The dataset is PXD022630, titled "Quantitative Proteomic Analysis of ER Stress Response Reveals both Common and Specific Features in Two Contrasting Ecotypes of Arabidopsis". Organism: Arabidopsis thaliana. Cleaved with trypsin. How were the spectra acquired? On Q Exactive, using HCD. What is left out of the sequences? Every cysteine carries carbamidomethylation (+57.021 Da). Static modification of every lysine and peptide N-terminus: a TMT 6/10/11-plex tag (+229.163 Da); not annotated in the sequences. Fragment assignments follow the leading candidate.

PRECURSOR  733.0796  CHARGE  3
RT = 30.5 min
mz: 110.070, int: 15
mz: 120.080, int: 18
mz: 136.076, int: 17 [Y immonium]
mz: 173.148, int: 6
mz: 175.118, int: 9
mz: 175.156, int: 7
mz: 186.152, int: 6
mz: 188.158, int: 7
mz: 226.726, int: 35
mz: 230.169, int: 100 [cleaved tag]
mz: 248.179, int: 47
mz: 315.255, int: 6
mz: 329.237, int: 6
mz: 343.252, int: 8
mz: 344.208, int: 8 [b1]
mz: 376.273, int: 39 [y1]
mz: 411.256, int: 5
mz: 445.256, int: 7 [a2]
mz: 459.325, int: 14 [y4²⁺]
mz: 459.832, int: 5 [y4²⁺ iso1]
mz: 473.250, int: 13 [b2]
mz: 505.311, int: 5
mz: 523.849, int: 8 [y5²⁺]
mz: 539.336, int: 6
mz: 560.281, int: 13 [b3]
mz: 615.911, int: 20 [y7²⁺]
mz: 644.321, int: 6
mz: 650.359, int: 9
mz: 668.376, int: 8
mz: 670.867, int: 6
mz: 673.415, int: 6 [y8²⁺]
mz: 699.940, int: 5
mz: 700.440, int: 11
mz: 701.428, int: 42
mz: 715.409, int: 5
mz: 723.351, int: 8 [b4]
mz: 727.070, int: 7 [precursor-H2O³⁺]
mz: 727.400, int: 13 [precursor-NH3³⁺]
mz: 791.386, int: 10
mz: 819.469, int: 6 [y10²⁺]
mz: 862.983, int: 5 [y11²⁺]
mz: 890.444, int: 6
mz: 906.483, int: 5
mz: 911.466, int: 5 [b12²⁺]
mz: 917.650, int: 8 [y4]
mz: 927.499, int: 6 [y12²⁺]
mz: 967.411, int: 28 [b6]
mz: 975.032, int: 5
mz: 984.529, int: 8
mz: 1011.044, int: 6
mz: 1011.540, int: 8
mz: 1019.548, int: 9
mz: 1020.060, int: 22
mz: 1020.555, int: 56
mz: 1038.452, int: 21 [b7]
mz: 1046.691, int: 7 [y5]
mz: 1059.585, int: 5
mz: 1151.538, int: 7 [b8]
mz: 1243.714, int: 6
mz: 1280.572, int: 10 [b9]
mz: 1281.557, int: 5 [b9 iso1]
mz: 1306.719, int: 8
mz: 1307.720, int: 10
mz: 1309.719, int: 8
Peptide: NESYEDAIEALKK (near certain, 99%)
Molecular formula: C89[13C]12H164N19[15N]3O31; Calculated mass: 2196.2246 Da; Precursor mass error: -3.5 ppm; Intensity explained: 46%; Peptide ends: one end was not made by the enzyme; Order not fixed by the main ion series: A10-K12